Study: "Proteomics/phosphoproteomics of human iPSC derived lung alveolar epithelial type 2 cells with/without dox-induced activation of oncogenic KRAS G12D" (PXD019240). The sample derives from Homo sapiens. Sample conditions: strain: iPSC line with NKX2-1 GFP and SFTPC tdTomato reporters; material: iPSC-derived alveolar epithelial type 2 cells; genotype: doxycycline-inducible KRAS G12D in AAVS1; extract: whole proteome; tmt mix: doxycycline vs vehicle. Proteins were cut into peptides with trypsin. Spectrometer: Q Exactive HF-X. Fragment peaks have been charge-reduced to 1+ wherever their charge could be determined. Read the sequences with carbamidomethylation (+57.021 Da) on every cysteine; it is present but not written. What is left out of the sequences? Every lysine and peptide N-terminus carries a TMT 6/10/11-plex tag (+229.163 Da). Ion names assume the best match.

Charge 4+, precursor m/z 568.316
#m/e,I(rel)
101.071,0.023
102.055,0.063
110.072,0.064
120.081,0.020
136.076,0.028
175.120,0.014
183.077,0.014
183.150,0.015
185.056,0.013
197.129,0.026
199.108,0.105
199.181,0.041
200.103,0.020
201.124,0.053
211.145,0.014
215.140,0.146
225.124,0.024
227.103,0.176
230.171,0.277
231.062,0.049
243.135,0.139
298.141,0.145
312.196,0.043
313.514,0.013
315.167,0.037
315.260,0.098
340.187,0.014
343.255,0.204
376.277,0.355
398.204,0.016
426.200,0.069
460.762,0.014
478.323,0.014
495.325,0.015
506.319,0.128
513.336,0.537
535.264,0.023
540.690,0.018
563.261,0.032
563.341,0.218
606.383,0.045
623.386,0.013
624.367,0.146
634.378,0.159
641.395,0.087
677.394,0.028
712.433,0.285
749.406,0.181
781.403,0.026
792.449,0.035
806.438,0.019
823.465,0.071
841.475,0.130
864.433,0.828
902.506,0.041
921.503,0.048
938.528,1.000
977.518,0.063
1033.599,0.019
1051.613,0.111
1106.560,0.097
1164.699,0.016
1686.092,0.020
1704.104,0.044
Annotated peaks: 376.277 = y1+ +K, 513.336 = y2+ +H, 641.395 = y3+ +Q, 712.433 = y4+ +A, 841.475 = y5+ +E, 938.528 = y6+ +P, 313.514 = y6+++, 1051.613 = y7+ +L, 1164.699 = y8+ +L, 343.255 = b1+ +I, 506.319 = b2+ +Y, 563.341 = b3+ +G, 634.378 = b4+ +A, 749.406 = b5+ +D, 864.433 = b6+ +D, 977.518 = b7+ +I, 1106.560 = b8+ +E, 495.325 = y2-H2O+, 623.386 = y3-H2O+, 624.367 = y3-NH3+, 823.465 = y5-H2O+, 921.503 = y6-NH3+, 460.762 = y6-H2O++, 1033.599 = y7-H2O+, 315.260 = a1+, 478.323 = a2+, 606.383 = a4+, 183.150 = internal-LP-CO, 199.108 = internal-PE-CO, 200.103 = internal-AQ, 211.145 = internal-LP, 215.140 = internal-IE-CO, 225.124 = internal-IE-H2O, 227.103 = internal-PE, 231.062 = internal-DD, 243.135 = internal-IE, 298.141 = internal-PEA, 340.187 = internal-LPE, 426.200 = internal-PEAQ, 563.261 = internal-PEAQH, 101.071 = Q immonium, 102.055 = E immonium, 110.072 = H immonium, 136.076 = Y immonium, 230.171 = intact tag
Candidates: {"IYGADDIELLPEAQHK": "99%"}
Molecular formula: C97[13C]8H166N22[15N]2O31
Share of listed intensity explained: 92%
Backbone bonds with an ion: 15 of 15
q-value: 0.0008
Protein's organism: Homo sapiens
Precursor neutral mass: 2269.235 Da
Stretches of unproven order: none